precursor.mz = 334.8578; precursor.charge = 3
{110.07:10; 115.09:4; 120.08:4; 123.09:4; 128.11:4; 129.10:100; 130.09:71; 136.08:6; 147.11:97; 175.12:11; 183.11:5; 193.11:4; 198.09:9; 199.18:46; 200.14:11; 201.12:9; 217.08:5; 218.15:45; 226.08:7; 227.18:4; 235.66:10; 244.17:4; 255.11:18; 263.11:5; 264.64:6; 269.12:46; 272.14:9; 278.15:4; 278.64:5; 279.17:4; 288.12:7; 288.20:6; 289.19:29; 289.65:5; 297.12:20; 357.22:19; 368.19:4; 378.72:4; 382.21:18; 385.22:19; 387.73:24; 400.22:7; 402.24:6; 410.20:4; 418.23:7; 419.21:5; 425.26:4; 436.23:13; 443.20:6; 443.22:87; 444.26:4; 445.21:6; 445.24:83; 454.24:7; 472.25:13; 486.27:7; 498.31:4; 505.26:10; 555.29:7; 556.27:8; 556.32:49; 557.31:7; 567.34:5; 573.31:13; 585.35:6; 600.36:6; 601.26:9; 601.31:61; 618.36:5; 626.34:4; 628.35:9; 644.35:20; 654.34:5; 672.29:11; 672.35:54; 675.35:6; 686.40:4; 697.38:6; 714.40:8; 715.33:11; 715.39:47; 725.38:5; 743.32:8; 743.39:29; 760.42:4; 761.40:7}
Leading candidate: LDRLSEAAK
Chance of being right: 99%
Could also be: -
Modifications: none
Monoisotopic mass: 1001.5506 Da
Precursor mass error: +1.0 ppm
Share of listed intensity explained: 41%
Bonds covered: 8 of 8
Protein match: Neurofilament heavy polypeptide (NEFH, P12036)
Location: 297-305
Taxon: Homo sapiens
Peak assignments:
129.10 y1-H2O
130.09 y1-NH3
147.11 y1
193.11 b3++
200.14 y2-H2O
201.12 a2
218.15 y2
288.12 internal SEA
289.19 y3
357.22 a3
368.19 b3-NH3
378.72 y7-H2O++
385.22 b3
387.73 y7++
400.22 y4-H2O
418.23 y4
436.23 y8-H2O++
445.24 y8++
472.25 internal DRLS
486.27 internal RLSE
505.26 y5

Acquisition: Organism of origin: Homo sapiens. Digested with trypsin. The data were collected using HCD fragmentation.